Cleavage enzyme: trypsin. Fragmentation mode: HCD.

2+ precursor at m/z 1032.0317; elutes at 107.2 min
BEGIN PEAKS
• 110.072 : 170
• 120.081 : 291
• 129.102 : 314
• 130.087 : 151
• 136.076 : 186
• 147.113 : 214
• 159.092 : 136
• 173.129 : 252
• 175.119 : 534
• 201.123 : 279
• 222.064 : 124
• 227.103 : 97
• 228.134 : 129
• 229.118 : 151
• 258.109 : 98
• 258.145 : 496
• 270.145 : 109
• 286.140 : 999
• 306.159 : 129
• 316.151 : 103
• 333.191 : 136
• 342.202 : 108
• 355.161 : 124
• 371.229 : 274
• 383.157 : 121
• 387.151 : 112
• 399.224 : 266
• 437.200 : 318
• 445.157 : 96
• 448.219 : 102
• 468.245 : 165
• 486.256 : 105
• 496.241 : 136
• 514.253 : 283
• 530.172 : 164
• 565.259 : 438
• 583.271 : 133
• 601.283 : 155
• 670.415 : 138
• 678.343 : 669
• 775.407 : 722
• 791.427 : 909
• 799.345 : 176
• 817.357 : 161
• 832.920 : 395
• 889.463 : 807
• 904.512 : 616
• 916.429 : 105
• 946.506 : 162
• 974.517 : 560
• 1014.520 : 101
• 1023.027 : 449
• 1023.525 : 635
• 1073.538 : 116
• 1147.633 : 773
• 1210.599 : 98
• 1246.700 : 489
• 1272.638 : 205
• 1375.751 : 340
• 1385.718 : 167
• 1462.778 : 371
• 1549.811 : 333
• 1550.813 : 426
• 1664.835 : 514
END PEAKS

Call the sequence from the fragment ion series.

At charge 2+, a precursor m/z of 1032.0317 gives a neutral mass of 2062.049 Da.

The y-ion series, read from the C-terminus, with a start of 19.018 (water plus a proton):
y1 175.119: +156.101 = R
y2 306.159: +131.040 = M
y3 437.200: +131.041 = M
y4 565.259: +128.059 = Q
y5 678.343: +113.084 = L/I
y6 791.427: +113.084 = L/I
y7 904.512: +113.085 = L/I
y9 1147.633: +243.121 = a gap (could be D + K, or R + S, in either order)
y10 1246.700: +99.067 = V
y11 1375.751: +129.051 = E
y12 1462.778: +87.027 = S
y13 1549.811: +87.033 = S
y14 1664.835: +115.024 = D
End of the y ladder to MH+: 398.22 = a stretch that the mass alone does not identify

The b ions, taken from the N-terminus, build up from a proton (1.007):
b(n) 286.140: +285.133 = a gap (could be E + R, or V + W, in either order)
b(n) 399.224: +113.084 = L/I
b(n) 514.253: +115.029 = D
b(n) 601.283: +87.030 = S
b(n) 817.357: +216.074 = a gap (could be D + T, or E + S, in either order)
b(n) 916.429: +99.072 = V
b(n) 1272.638: +356.209 = a stretch that the mass alone does not identify
b(n) 1385.718: +113.080 = L/I

Putting the steps together: {285.133}LDSSEV{243.121}LLLQMMR. This is not a full sequence. Any L could be I.

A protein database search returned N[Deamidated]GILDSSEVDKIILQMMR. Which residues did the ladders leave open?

Gap 285.133 -> N[Deamidated]GI (285.132)
Gap 243.121 -> DK (243.122)
Its calculated mass is 2062.044 Da, and the precursor gives 2062.049.

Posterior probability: 0.99
Explained peaks: 286.140 [b3]; 791.427 [y6]; 889.463 [y15 2+]; 1147.633 [y9]; 775.407 [y13 2+]; 678.343 [y5]; 1023.525 [parent-NH3 2+]; 904.512 [y7]; 974.517 [y17 2+]; 175.119 [y1]; 1664.835 [y14]; 258.145 [a3]; 1246.700 [y10]; 1023.027 [parent-H2O 2+]; 565.259 [y4]; 1550.813 [y13 isotope]; 832.920 [y14 2+]; 1462.778 [y12]; 1375.751 [y11]; 1549.811 [y13]; 437.200 [y3]; 514.253 [b5]; 201.123 [LD-CO internal]; 371.229 [a4]; 399.224 [b4]; 1272.638 [b12]; 799.345 [b8-H2O]; 1385.718 [b13]; 817.357 [b8]; 601.283 [b6]; 229.118 [LD internal]; 496.241 [b5-H2O]; 583.271 [b6-H2O]; 306.159 [y2]; 342.202 [ILD internal]; 486.256 [a5]; 916.429 [b9]; 316.151 [LDS internal]